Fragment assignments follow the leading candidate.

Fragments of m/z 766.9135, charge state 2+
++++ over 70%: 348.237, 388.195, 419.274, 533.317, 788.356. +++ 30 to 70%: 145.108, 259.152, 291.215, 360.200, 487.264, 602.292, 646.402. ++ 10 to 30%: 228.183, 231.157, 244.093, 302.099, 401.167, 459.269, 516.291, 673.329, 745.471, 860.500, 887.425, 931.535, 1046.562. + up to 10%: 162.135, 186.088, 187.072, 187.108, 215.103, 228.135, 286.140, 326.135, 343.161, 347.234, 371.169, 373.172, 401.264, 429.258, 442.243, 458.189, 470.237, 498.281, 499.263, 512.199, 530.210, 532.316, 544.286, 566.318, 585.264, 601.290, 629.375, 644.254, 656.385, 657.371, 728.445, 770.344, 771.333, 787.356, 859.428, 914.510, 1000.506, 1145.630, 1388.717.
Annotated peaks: 348.24 (y2), 388.20 (b2), 788.36 (b6), 533.32 (y4), 419.27 (y3), 602.29 (b4), 259.15 (b1), 291.22 (y1), 145.11 (intact tag), 646.40 (y5), 487.26 (b3), 360.20 (a2), 302.10 (internal-DAD), 745.47 (y6), 401.17 (internal-VDAD), 887.43 (b7), 516.29 (y4-NH3), 673.33 (b5), 931.54 (y8), 459.27 (a3), 231.16 (a1), 1046.56 (y9), 860.50 (y7), 286.14 (internal-VDA), 585.26 (b4-NH3), 215.10 (internal-VD), 629.38 (y5-NH3), 771.33 (b6-NH3), 187.07 (internal-DA), 770.34 (b6-H2O), 228.14 (internal-IN), 1145.63 (y10), 371.17 (b2-NH3), 859.43 (a7), 187.11 (internal-VD-CO), 728.45 (y6-NH3), 914.51 (y8-NH3), 1000.51 (b8), 401.26 (y3-H2O), 470.24 (b3-NH3), 186.09 (internal-NA)
Best hit: (+144.10)-NEVDADVINAGK(+144.10) (99%)
Modifications: an iTRAQ 4-plex tag on the N-terminus and an iTRAQ 4-plex tag on K12 | Chemical formula: C59[13C]6H109N17[15N]2O23 | Bonds covered: 11 of 11 | Observed mass: 1531.812 Da | Order taken from the database: none

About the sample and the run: Source organism: Mus musculus. Experimental condition: material: sperm; itraq mix: Cmtm4 knockout and wild type. Cleavage enzyme: trypsin. Run on Q Exactive.